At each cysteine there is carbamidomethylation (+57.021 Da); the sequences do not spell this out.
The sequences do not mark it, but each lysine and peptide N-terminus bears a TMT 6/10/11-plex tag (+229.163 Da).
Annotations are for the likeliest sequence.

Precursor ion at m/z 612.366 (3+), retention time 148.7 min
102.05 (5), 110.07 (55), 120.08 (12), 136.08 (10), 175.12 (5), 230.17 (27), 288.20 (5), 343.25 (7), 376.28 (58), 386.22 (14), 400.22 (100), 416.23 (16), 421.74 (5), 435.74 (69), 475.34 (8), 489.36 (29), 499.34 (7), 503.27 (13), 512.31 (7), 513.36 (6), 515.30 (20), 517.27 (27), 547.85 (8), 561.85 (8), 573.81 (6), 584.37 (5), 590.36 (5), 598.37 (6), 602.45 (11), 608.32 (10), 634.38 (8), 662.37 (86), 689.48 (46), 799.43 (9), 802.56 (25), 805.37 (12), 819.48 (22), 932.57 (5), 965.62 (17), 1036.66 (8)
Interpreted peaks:
- y1 +K, 376.28
- y2 +L, 489.36
- y3 +L, 602.45
- y4 +S, 689.48
- y5 +L, 802.56
- y6 +Y, 965.62
- y7 +A, 1036.66
- b2 +AD, 416.23
- b3 +V, 515.30
- b4 +F, 662.37
- b5 +H, 799.43
- b5++, 400.22
- b6++ +A, 435.74
- b7++ +Y, 517.27
- b8++ +L, 573.81
- b9-H2O++, 608.32
- a4, 634.38
- imm(H), 110.07
- imm(F), 120.08
- imm(Y), 136.08
- whole tag, 230.17
ID: ADVFHAYLSLLK (confident)
Modified residues: only the fixed ones | Chemical formula: C82[13C]8H141N17[15N]2O21 | Bonds covered: 10 of 11 | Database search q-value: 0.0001 | Protein's organism: Felis catus | Precursor neutral mass: 1834.076 Da

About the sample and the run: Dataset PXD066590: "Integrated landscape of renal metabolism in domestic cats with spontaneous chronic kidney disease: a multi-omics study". The origin of the sample is Felis catus. Experimental condition: material: kidney medulla. Protein digestion was performed with trypsin. Source instrument: Orbitrap Fusion Lumos.